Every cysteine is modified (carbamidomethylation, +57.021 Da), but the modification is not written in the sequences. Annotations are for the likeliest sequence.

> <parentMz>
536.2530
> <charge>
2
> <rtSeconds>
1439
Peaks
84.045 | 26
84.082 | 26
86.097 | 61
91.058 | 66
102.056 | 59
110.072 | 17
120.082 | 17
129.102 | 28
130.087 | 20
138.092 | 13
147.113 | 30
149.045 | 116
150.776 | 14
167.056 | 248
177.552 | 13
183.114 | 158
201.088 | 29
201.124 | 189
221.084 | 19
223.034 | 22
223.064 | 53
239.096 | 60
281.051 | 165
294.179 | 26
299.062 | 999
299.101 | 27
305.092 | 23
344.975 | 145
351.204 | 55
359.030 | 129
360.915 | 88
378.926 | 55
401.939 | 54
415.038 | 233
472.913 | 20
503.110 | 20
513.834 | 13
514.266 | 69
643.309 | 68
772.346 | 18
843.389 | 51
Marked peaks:
147.113	y1 +K
294.179	y2 +F
351.204	y3 +G
514.266	y4 +Y
643.309	y5 +E
772.346	y6 +E
843.389	y7 +A
129.102	y1-H2O
130.087	y1-NH3
102.056	a1
201.124	a2
84.045	E-H2O immonium
84.082	K-NH3 immonium
120.082	F immonium
Interpretation: EVAEEYGFK (0.99)
Mods: none
Taxon: Sordaria macrospora
Measured neutral mass: 1070.491 Da

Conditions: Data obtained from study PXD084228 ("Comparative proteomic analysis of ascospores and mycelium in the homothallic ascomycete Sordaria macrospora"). The sample was prepared from Sordaria macrospora. Proteins were digested with trypsin. Spectra were recorded on Q Exactive HF using HCD fragmentation.